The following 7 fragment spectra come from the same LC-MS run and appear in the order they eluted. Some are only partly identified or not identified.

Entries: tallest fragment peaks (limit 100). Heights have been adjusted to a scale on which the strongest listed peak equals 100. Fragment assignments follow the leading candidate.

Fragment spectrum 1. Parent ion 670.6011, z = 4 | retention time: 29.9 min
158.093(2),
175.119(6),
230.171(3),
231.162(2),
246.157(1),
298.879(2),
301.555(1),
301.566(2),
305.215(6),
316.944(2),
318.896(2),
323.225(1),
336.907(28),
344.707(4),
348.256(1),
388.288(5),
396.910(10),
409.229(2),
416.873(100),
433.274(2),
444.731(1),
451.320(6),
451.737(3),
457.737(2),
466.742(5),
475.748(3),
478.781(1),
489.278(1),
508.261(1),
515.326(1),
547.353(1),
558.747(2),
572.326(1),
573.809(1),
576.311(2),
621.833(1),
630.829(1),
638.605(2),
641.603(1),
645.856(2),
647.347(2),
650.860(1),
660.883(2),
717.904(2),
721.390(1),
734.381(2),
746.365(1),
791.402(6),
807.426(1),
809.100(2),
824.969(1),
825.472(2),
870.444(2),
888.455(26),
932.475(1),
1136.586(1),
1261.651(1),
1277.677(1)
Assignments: {"175.119": "y1 +R", "246.157": "y2 +A", "489.278": "y5 +SGV", "576.311": "y6 +S", "647.347": "y7 +A", "734.381": "y8 +S", "791.402": "y9 +G", "888.455": "y10 +P", "444.731": "y10²⁺", "660.883": "y11²⁺ +K[TMTpro]", "717.904": "y12²⁺ +N", "824.969": "y14²⁺ +TL", "231.162": "b1²⁺ +[TMTpro]-R", "158.093": "y1-NH3", "870.444": "y10-H2O", "515.326": "b2-NH3", "344.707": "b4-H3PO4²⁺", "409.229": "b5-H3PO4²⁺", "932.475": "b6-H3PO4", "466.742": "b6-H3PO4²⁺", "573.809": "b8-H3PO4²⁺", "630.829": "b9-H3PO4²⁺", "645.856": "precursor-H3PO4⁴⁺", "305.215": "whole tag", "825.472": "y14²⁺ 13C"}
Best match: [TMTpro]-RASS[Phospho]EDTLNK[TMTpro]PGSASSGVAR as its M+1 isotope
Match probability: 0.60
Other possibilities: [TMTpro]-RAS[Phospho]SEDTLNK[TMTpro]PGSASSGVAR as its M+1 isotope (0.40)

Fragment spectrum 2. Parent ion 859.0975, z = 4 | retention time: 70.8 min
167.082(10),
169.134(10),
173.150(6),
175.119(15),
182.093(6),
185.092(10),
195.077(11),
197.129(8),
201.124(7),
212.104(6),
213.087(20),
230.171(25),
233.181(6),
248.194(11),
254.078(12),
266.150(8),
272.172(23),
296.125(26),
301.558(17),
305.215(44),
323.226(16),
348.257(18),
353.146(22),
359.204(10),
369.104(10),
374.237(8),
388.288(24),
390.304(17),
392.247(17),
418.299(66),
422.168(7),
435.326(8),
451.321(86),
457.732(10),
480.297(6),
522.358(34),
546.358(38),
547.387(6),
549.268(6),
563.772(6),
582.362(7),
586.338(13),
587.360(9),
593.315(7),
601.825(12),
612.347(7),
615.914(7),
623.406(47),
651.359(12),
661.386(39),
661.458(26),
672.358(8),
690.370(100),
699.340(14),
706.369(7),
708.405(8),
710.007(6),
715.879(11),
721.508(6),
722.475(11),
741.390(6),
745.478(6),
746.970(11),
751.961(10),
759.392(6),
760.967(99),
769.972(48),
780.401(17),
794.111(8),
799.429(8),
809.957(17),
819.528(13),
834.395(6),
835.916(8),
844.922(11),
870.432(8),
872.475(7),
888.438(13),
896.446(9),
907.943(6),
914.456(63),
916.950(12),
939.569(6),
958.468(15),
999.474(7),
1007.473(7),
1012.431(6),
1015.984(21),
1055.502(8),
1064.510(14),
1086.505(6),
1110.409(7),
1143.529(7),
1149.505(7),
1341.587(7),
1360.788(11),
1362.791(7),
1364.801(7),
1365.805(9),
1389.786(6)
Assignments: {"175.119": "y1 +R", "272.172": "y2 +P", "359.204": "y3 +S", "593.315": "y5 +PH", "690.370": "y6 +P", "418.299": "b1 +[TMTpro]-L", "546.358": "b2 +Q", "661.386": "b3 +D", "1110.409": "b6 +S[Phospho]S[Phospho]D", "672.358": "y6-H2O", "759.392": "y7-H3PO4", "872.475": "y8-H3PO4", "601.825": "y11-H3PO4²⁺", "651.359": "y12-H3PO4²⁺", "715.879": "y13-H3PO4²⁺", "780.401": "y14-H3PO4²⁺", "844.922": "y15-H3PO4²⁺", "888.438": "y16-H3PO4²⁺", "916.950": "y17-H3PO4²⁺", "1012.431": "b6-H3PO4", "390.304": "a1", "305.215": "whole tag"}
Best match: [TMTpro]-LQDS[Phospho]S[Phospho]DPDT[Phospho]GSEEEVSSRLS[Phospho]PPHSPR
Match probability: 0.95
Elemental formula: C122[13C]7H210N36[15N]2O63P4
Precursor mass error: +2.5 ppm

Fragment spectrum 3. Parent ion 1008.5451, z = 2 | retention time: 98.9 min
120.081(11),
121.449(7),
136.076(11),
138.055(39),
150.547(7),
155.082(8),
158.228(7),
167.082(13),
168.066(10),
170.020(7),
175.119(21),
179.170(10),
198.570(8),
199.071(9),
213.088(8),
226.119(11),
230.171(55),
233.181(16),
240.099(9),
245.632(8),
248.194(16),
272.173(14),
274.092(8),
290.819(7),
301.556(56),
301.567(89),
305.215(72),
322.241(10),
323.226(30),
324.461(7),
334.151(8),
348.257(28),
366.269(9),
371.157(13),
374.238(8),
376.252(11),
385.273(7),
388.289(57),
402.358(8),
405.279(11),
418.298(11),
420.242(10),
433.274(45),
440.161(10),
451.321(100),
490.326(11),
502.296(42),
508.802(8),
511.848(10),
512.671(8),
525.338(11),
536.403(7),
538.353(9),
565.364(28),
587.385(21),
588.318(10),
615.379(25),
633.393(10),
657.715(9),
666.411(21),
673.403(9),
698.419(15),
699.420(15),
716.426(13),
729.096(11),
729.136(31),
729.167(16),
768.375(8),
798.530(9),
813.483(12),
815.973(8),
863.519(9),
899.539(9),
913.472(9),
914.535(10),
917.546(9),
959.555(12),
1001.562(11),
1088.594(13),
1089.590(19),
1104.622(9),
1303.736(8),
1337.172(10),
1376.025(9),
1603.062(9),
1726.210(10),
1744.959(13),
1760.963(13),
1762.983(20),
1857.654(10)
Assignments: {"451.321": "y1 +K[TMTpro]", "565.364": "y2 +N", "666.411": "y3 +T", "813.483": "y4 +F", "914.535": "y5 +T", "1001.562": "y6 +S", "1088.594": "y7 +S", "433.274": "b1 +[TMTpro]-Q", "502.296": "b2-H3PO4", "615.379": "b3-H3PO4", "716.426": "b4-H3PO4", "1104.622": "b8-H3PO4", "405.279": "a1", "120.081": "imm F", "305.215": "whole tag", "1089.590": "y7 13C"}
Best match: [TMTpro]-QS[Phospho]LTLSSTFTNK[TMTpro] as its M+1 isotope
Match probability: 0.95
Elemental formula: C73[13C]14H146N17[15N]4O30P

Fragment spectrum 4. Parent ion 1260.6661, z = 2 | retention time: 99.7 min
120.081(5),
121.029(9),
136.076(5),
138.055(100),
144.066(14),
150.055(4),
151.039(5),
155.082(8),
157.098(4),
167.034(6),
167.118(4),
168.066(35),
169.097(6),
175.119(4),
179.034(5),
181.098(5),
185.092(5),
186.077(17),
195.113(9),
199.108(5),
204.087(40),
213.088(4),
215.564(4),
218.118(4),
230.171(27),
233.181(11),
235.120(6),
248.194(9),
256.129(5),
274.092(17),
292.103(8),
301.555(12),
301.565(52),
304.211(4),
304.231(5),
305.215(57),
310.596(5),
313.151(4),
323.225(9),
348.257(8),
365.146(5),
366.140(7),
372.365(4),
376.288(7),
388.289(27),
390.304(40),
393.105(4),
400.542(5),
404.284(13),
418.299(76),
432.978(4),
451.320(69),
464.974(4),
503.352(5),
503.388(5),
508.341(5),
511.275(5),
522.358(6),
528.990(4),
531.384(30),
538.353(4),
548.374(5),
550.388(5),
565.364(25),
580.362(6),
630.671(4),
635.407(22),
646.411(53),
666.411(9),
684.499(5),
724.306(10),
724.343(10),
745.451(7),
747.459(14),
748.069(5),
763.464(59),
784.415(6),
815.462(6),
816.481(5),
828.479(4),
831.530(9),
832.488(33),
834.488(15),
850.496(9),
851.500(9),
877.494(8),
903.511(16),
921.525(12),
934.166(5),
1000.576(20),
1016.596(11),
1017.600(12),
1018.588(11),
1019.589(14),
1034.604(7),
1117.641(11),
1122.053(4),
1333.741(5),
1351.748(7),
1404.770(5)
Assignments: {"451.320": "y1 +K[TMTpro]", "565.364": "y2 +N", "666.411": "y3 +T", "763.464": "y4 +P", "418.299": "b1 +[TMTpro]-I", "531.384": "b2 +L", "646.411": "b3 +D", "747.459": "b4 +T", "834.488": "b5 +S", "921.525": "b6 +S", "1034.604": "b7 +L", "745.451": "y4-H2O", "832.488": "y5-H3PO4", "1000.576": "y7-H3PO4", "816.481": "b5-H2O", "903.511": "b6-H2O", "1016.596": "b7-H2O", "1117.641": "b8-H2O", "390.304": "a1", "503.388": "a2", "256.129": "SAP internal", "313.151": "PTN internal", "305.215": "whole tag", "1017.600": "b7-H2O 13C"}
Best match: [TMTpro]-ILDTSSLTQSAPAS[Phospho]PTNK[TMTpro] as its M+1 isotope
Match probability: 0.60
Other possibilities: [TMTpro]-ILDTSS[Phospho]LTQSAPASPTNK[TMTpro] as its M+1 isotope (0.30)

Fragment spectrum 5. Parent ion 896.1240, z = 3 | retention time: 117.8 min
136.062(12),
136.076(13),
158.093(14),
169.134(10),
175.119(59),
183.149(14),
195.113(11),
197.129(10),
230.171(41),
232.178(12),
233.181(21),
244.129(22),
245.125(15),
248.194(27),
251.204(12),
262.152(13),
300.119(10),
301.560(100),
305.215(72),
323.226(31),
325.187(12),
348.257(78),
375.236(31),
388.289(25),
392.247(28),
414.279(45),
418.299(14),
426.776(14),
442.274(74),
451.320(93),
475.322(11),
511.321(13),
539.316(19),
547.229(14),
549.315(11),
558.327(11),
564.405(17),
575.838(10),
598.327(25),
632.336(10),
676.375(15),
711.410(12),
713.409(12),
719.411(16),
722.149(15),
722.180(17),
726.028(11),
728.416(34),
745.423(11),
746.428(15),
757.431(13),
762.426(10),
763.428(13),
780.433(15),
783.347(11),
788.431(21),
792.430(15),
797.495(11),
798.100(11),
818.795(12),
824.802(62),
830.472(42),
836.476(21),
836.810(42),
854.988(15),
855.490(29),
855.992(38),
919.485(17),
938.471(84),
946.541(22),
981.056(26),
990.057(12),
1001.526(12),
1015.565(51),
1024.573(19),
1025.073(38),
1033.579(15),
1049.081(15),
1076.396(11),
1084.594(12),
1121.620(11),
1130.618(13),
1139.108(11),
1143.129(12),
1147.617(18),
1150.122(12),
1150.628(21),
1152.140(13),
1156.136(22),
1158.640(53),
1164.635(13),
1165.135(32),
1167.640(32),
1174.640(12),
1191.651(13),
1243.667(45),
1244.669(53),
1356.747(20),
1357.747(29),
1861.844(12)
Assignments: {"175.119": "y1 +R", "262.152": "y2 +S", "375.236": "y3 +L", "632.336": "y6 +GAE", "745.423": "y7 +L", "919.485": "y9 +SS", "1243.667": "y12 +PLN", "1356.747": "y13 +L", "854.988": "y16²⁺ +PVR", "442.274": "b1 +[TMTpro]-H", "158.093": "y1-NH3", "245.125": "y2-NH3", "244.129": "y4-NH3²⁺", "598.327": "b3-H3PO4", "711.410": "b4-H3PO4", "414.279": "a1", "325.187": "PLN internal", "305.215": "whole tag", "746.428": "y7 13C", "855.490": "y16²⁺ 13C", "855.992": "y16²⁺ 13C2", "1244.669": "y12 13C", "1357.747": "y13 13C"}
Best match: [TMTpro]-HSS[Phospho]IS[Phospho]PVRLPLNSSLGAELSR as its M+2 isotope
Match probability: 0.55
Other possibilities: [TMTpro]-HS[Phospho]SIS[Phospho]PVRLPLNSSLGAELSR as its M+2 isotope (0.40)

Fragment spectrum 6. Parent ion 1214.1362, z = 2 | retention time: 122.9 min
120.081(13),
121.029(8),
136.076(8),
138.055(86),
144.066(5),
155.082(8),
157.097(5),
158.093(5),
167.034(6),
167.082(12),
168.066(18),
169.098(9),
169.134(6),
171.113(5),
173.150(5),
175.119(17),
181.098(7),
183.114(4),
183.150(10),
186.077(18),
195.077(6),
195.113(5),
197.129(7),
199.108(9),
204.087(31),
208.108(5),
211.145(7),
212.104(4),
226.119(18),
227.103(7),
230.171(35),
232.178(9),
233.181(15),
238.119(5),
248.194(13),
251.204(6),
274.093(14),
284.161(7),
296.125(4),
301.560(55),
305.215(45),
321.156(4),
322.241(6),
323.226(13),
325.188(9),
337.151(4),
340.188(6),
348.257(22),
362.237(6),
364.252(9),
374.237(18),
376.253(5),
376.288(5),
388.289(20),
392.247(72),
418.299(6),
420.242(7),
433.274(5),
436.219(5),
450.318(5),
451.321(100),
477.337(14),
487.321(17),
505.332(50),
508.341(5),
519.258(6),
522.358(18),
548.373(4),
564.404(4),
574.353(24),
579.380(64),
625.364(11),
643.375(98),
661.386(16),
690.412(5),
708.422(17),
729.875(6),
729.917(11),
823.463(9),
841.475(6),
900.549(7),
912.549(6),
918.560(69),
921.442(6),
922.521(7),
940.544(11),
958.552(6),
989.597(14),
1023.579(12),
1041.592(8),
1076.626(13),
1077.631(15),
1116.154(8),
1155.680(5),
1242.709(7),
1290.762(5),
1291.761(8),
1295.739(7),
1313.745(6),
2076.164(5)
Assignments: {"451.321": "y1 +K[TMTpro]", "522.358": "y2 +A", "579.380": "y3 +G", "708.422": "y4 +E", "918.560": "y6 +PL", "989.597": "y7 +A", "1076.626": "y8 +S", "1290.762": "y10 +TL", "392.247": "b1 +[TMTpro]-S", "505.332": "b2 +L", "690.412": "y4-H2O", "900.549": "y6-H2O", "487.321": "b2-H2O", "574.353": "b3-H2O", "661.386": "b4-H3PO4", "364.252": "a1", "477.337": "a2", "340.188": "PLE internal", "305.215": "whole tag", "1077.631": "y8 13C", "1291.761": "y10 13C"}
Best match: [TMTpro]-SLSS[Phospho]PT[Phospho]VTLSAPLEGAK[TMTpro] as its M+1 isotope
Match probability: 0.35
Other possibilities: [TMTpro]-SLS[Phospho]SPT[Phospho]VTLSAPLEGAK[TMTpro] as its M+1 isotope (0.25); [TMTpro]-SLSS[Phospho]PTVT[Phospho]LSAPLEGAK[TMTpro] as its M+1 isotope (0.20); [TMTpro]-SLS[Phospho]SPTVT[Phospho]LSAPLEGAK[TMTpro] as its M+1 isotope (0.10)

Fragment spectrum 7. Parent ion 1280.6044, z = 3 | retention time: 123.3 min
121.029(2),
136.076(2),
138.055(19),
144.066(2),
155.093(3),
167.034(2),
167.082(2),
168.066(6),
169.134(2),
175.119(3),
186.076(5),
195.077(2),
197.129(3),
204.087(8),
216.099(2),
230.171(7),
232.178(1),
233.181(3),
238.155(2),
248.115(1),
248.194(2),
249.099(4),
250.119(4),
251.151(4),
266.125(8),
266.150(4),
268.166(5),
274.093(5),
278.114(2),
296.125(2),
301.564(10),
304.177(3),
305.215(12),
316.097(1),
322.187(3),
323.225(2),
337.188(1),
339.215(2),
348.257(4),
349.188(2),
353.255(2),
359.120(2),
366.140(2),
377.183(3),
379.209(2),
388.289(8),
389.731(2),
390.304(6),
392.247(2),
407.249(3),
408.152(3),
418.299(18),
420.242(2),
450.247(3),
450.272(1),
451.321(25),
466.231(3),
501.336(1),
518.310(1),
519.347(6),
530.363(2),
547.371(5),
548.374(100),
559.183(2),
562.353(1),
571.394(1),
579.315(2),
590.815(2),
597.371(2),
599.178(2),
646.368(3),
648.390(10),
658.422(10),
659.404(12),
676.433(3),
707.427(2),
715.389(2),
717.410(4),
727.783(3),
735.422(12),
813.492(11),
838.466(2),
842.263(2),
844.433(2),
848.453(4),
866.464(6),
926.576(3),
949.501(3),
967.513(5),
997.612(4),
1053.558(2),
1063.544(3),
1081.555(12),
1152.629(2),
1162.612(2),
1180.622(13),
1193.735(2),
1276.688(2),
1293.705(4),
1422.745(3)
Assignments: {"451.321": "y1 +K[TMTpro]", "548.374": "y2 +P", "676.433": "y3 +Q", "813.492": "y4 +H", "407.249": "y4²⁺", "926.576": "y5 +I", "997.612": "y6 +A", "1193.735": "y8 +PV", "597.371": "y8²⁺", "418.299": "b1 +[TMTpro]-L", "519.347": "b2 +T", "648.390": "b3 +E", "735.422": "b4 +S", "866.464": "b5 +M", "967.513": "b6 +T", "1081.555": "b7 +N", "1180.622": "b8 +V", "1293.705": "b9 +L", "1422.745": "b10 +E", "530.363": "y2-H2O", "658.422": "y3-H2O", "659.404": "y3-NH3", "501.336": "b2-H2O", "717.410": "b4-H2O", "848.453": "b5-H2O", "949.501": "b6-H2O", "1063.544": "b7-H2O", "1162.612": "b8-H2O", "1276.688": "b9-NH3", "390.304": "a1", "707.427": "a4", "838.466": "a5", "1053.558": "a7", "1152.629": "a8", "169.134": "PV-CO internal", "197.129": "PV internal", "216.099": "TN internal", "251.151": "IH internal", "266.125": "HQ internal", "268.166": "PVA internal", "322.187": "AIH internal", "359.120": "DQD internal", "379.209": "IHQ internal", "450.247": "AIHQ internal", "518.310": "PVAIH internal", "646.368": "PVAIHQ internal", "305.215": "whole tag"}
Best match: [TMTpro]-LTESMTNVLEGDS[Phospho]MDQDVES[Phospho]PVAIHQPK[TMTpro] as its M+1 isotope
Match probability: 0.98
Elemental formula: C144[13C]14H260N36[15N]4O61P2S2

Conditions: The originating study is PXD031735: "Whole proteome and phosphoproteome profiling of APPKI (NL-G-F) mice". The analysed material came from Mus musculus. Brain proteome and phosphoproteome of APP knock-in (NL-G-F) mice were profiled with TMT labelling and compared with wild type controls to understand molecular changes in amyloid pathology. Recorded for this sample: material: brain. Digestion of the proteins employed trypsin. Spectra were acquired by HCD fragmentation; the instrument was Q Exactive HF.